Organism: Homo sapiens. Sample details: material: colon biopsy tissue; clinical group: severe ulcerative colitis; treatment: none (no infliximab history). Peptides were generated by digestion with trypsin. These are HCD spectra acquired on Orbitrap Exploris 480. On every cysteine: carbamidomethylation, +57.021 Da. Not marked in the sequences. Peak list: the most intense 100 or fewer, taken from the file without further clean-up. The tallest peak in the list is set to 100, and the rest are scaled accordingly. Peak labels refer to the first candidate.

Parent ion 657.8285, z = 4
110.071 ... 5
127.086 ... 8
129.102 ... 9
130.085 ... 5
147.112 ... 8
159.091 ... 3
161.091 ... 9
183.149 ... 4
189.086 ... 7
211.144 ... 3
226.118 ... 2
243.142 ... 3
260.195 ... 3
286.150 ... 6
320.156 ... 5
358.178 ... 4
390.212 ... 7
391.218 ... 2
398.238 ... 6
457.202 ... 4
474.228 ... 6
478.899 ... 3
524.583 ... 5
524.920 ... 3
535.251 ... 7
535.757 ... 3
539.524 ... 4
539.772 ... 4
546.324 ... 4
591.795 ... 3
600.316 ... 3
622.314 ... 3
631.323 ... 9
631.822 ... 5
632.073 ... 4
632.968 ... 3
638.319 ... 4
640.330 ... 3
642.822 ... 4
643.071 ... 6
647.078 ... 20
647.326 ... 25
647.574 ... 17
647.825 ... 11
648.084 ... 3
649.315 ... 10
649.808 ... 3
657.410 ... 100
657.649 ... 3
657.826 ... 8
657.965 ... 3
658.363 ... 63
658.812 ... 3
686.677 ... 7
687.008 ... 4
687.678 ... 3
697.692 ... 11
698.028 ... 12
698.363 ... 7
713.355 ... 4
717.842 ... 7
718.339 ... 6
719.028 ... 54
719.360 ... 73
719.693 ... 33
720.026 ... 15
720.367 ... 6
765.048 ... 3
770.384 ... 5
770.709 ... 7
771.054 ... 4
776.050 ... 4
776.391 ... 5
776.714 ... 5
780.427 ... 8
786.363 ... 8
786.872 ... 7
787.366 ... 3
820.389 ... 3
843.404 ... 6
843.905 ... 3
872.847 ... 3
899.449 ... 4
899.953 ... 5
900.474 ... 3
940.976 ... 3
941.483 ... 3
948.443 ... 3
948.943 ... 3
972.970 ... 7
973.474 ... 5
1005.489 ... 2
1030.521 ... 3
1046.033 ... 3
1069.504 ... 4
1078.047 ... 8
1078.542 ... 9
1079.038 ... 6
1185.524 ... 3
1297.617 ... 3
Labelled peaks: 110.071 [imm(H)], 129.102 [y1-H2O], 130.085 [y1-NH3], 147.112 [y1], 161.091 [a2], 183.149 [int PL-CO], 189.086 [b2], 211.144 [int PL], 260.195 [y2], 286.150 [b5²⁺], 358.178 [int PLM(ox)], 457.202 [b4-NH3], 474.228 [b4], 478.899 [y12³⁺], 524.583 [y13³⁺], 524.920 [y13³⁺ isotope], 535.251 [y9²⁺], 535.757 [y9²⁺ isotope], 546.324 [y5], 649.315 [y11²⁺], 657.826 [precursor⁴⁺], 686.677 [y17³⁺], 687.008 [y17³⁺ isotope], 717.842 [y12²⁺], 718.339 [y12²⁺ isotope], 719.028 [y18³⁺], 719.360 [y18³⁺ isotope], 719.693 [y18³⁺ 2nd isotope], 720.026 [y18³⁺ 3rd isotope], 776.050 [y19³⁺], 776.391 [y19³⁺ isotope], 780.427 [y7], 786.363 [y13²⁺], 786.872 [y13²⁺ isotope], 899.449 [y15²⁺], 899.953 [y15²⁺ isotope], 940.976 [y16-CH4SO²⁺], 941.483 [y16-CH4SO²⁺ isotope], 972.970 [y16²⁺], 973.474 [y16²⁺ isotope], 1046.033 [y18-CH4SO²⁺], 1069.504 [y9], 1078.047 [y18²⁺], 1078.542 [y18²⁺ isotope], 1079.038 [y18²⁺ 2nd isotope], 1297.617 [y11]
Best match: TSNK(carb)PLM(ox)IIHHLDECPHSQALK (85%)
Modified residues: carbamylation on K4 and oxidation on M7 | Elemental formula: C112H182N34O35S2 | Error: -3.8 ppm | Share of listed intensity explained: 48% | Cleavages seen: 14 of 21 | Source protein: Anterior gradient protein 2 homolog (AGR2, O95994) | Position in protein: 67-88 | Species: Homo sapiens | Measured neutral mass: 2627.285 Da | Order not shown by the fragments: T1-S2, L12-D13, E14-C15, P16-H17, S18-A20